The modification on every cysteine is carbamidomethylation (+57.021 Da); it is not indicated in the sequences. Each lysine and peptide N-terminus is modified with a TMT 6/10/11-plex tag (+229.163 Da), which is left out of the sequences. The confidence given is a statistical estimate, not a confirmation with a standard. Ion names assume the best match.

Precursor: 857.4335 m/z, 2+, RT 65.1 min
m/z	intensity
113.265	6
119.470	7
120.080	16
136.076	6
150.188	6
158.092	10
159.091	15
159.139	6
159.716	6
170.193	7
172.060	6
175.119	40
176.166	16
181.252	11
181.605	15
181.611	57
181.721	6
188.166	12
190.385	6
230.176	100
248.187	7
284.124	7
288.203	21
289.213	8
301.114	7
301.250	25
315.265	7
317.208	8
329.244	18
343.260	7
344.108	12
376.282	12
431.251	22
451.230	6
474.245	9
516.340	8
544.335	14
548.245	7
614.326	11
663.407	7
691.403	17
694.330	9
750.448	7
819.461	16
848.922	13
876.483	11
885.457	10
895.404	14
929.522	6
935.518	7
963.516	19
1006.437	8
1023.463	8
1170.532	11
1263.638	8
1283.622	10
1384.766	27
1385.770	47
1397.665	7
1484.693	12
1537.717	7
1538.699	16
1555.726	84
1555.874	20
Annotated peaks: {"175.119": "y1 +R", "451.230": "y3 +FE", "895.404": "y7", "1023.463": "y8 +Q", "1170.532": "y9 +F", "1283.622": "y10 +L", "1397.665": "y11 +N", "317.208": "b1 +S", "431.251": "b2 +N", "544.335": "b3 +L", "691.403": "b4 +F", "819.461": "b5 +Q", "876.483": "b6 +G", "963.516": "b7 +S", "1263.638": "b9 +WN", "158.092": "y1-NH3", "548.245": "y4-NH3", "1006.437": "y8-NH3", "289.213": "a1", "516.340": "a3", "663.407": "a4", "935.518": "a7", "848.922": "p-NH3++", "120.080": "imm F", "159.091": "imm W"}
Rank 1: SNLFQGSWNFER (confidence 0.99)
Monoisotopic mass: 1712.8474 Da; Cleavages seen: 9 of 11; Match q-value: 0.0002; From protein: PTS system mannose-specific EIID component (manZ, P69807); Residues: 25-36; Order not fixed by the main ion series: W8-N9, F10-E11

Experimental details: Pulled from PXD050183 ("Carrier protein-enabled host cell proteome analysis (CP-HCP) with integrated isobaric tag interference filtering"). The sample was prepared from Escherichia coli. Experimental condition: strain: DH5-alpha; material: cell lysate digest; medium: LB broth. Digestion protease: trypsin. Which instrument and fragmentation? Orbitrap Fusion and HCD.